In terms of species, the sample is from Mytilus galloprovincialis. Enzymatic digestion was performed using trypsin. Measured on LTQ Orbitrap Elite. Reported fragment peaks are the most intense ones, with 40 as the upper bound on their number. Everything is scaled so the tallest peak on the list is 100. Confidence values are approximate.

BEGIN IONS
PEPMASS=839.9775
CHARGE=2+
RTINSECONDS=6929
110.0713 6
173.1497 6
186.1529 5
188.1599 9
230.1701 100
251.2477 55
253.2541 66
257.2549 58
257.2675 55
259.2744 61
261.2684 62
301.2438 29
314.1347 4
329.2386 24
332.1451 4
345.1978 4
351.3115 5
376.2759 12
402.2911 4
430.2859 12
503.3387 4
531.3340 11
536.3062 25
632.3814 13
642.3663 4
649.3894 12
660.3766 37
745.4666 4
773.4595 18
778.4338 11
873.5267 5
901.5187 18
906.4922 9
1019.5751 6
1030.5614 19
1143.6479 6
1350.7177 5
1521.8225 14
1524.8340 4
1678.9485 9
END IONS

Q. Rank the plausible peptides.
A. (tmt)-VTTELQEIC(cam)K(tmt)
Probability: 0.99

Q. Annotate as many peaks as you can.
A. cleaved tag = 230.17, b4 = 660.38, a1 = 301.24, y2 = 536.31, b1 = 329.24, b7 = 1030.56, b5 = 773.46, b6 = 901.52, a4 = 632.38, b2 = 430.29, y3 = 649.39, y1 = 376.28, y4 = 778.43, b3 = 531.33, parent = 1678.95, y5 = 906.49, b8 = 1143.65, y6 = 1019.58, y9 = 1350.72, a6 = 873.53, internal-TTE-H2O = 314.13, internal-TTE = 332.15, a5 = 745.47, b4-H2O = 642.37, a3 = 503.34, a2 = 402.29